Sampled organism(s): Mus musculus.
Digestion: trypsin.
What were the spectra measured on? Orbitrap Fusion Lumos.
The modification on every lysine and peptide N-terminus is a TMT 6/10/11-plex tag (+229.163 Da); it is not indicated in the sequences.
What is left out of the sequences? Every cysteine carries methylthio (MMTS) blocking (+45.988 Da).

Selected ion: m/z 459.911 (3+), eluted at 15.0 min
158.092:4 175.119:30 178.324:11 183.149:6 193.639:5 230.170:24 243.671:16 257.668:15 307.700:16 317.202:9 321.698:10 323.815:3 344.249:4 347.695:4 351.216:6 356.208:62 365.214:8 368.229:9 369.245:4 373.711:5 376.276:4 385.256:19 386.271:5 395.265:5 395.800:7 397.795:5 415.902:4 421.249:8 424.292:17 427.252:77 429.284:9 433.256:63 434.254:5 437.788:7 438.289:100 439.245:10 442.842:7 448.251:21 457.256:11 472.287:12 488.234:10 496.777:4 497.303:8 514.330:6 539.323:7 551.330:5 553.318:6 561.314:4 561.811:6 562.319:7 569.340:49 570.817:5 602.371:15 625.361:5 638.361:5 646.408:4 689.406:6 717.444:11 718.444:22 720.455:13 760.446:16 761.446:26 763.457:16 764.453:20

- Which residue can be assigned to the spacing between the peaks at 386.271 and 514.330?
  The distance between the peaks is 128.059, which fits the residue mass of glutamine (Q), 128.059.

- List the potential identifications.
  RQQS[Phospho]PSPIR
Certainty: confident

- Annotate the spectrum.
  427.252 prec-98^3, 356.208 b4-98^2, 569.340 y5, 175.119 y1, 230.170 cleaved tag, 448.251 b6-98^2, 385.256 y3, 257.668 b2^2, 472.287 y4, 488.234 b6-18^2, 321.698 b3^2, 368.229 y3-17, 497.303 b2-17, 514.330 b2, 553.318 b8-98^2, 551.330 y5-18, 638.361 y6-98, 386.271 b1, 625.361 b3-17, 193.639 b1^2, 496.777 b7-98^2, 158.092 y1-17

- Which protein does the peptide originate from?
  Titin (Ttn, A2ASS6), residues 278 to 286.

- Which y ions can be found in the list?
  y1, y3, y4 and y5.

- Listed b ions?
  b1, b2 and b3.